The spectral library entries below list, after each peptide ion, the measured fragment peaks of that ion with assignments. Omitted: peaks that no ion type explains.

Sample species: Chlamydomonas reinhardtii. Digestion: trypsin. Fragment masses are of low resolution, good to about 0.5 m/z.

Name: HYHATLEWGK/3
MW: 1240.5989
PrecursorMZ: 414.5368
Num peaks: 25
219.63 6 b3++
255.19 7 b4++
296.80 15 b5-H2O++
301.16 4 b2+
305.79 20 b5++
316.92 4 y5++
353.27 9 b6-H2O++
362.36 4 b6++
367.29 5 y6++
390.25 14 y3+
393.86 12 y7-H2O++
408.70 100 precursor-H2O+++
420.20 13 b3-H2O+
421.15 4 b3-H2O+ M+1
438.26 10 b3+
501.30 4 y4-H2O+
509.27 9 b4+
519.32 17 y4+
539.52 8 b9-H2O++
548.42 14 b9++
553.00 8 y9++
632.38 17 y5+
633.36 7 y5+ M+1
733.45 9 y6+
734.41 4 y6+ M+1
Probability correct: 99%

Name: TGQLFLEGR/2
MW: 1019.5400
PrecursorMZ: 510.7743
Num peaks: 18
232.17 20 y2+
287.12 37 b3+
361.22 34 y3+
400.15 52 b4+
431.88 37 y7++
474.30 63 y4+
475.30 16 y4+ M+1
502.10 84 precursor-H2O++
530.23 9 b5-NH3+
547.32 28 b5+
548.40 7 b5+ M+1
621.39 100 y5+
622.41 30 y5+ M+1
660.40 18 b6+
661.41 8 b6+ M+1
734.47 65 y6+
735.46 25 y6+ M+1
789.42 15 b7+
Probability correct: 99%

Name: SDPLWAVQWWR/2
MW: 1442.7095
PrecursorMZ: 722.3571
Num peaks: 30
361.18 17 y2+
362.21 3 y2+ M+1
385.25 9 a4+
413.29 9 b4+
414.26 3 b4+ M+1
516.35 3 y7++
547.34 30 y3+
548.33 9 y3+ M+1
581.34 3 b5-H2O+
599.30 35 b5+
600.25 14 b5+ M+1
621.59 100 y9++
652.38 2 b6-H2O+
670.37 17 b6+
671.33 8 b6+ M+1
675.37 29 y4+
676.35 14 y4+ M+1
769.45 21 b7+
770.41 11 b7+ M+1
774.40 20 y5+
775.43 11 y5+ M+1
845.49 45 y6+
846.54 32 y6+ M+1
897.47 19 b8+
898.51 7 b8+ M+1
1031.64 22 y7+
1083.66 18 b9+
1084.62 9 b9+ M+1
1269.65 9 b10+
1270.71 6 b10+ M+1
Probability correct: 99%

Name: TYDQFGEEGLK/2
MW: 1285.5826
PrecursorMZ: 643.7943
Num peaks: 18
237.10 40 a2+
265.11 20 b2+
317.26 6 y3+
380.15 10 b3+
446.26 13 y4+
508.25 11 b4+
575.30 13 y5+
632.36 50 y6+
634.61 41 precursor-H2O++
655.30 7 b5+
779.50 49 y7+
780.34 14 y7+ M+1
907.49 22 y8+
908.54 8 y8+ M+1
1005.52 5 y9-NH3+
1022.54 100 y9+
1023.55 44 y9+ M+1
1140.61 6 b10+
Probability correct: 99%

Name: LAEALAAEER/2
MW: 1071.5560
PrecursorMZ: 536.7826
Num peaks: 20
385.24 22 b4+
433.28 59 y3+
444.90 14 y8++
470.30 12 a5+
498.31 45 b5+
499.35 19 b5+ M+1
504.26 49 y4+
505.23 19 y4+ M+1
527.93 100 precursor-H2O++
569.33 31 b6+
570.39 12 b6+ M+1
575.31 74 y5+
576.35 25 y5+ M+1
640.50 28 b7+
641.48 10 b7+ M+1
688.41 26 y6+
689.42 15 y6+ M+1
759.43 17 y7+
888.50 21 y8+
889.53 12 y8+ M+1
Probability correct: 99%

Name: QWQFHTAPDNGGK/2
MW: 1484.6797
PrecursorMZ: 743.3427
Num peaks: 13
375.23 13 y4+
587.64 100 y6+
658.40 19 y7+
710.42 12 b5-NH3+
734.32 80 precursor-H2O++
759.42 20 y8+
811.47 8 b6-NH3+
882.48 15 b7-NH3+
896.51 12 y9+
899.50 10 b7+
1043.66 9 y10+
1094.55 12 b9-NH3+
1111.59 8 b9+
Probability correct: 99%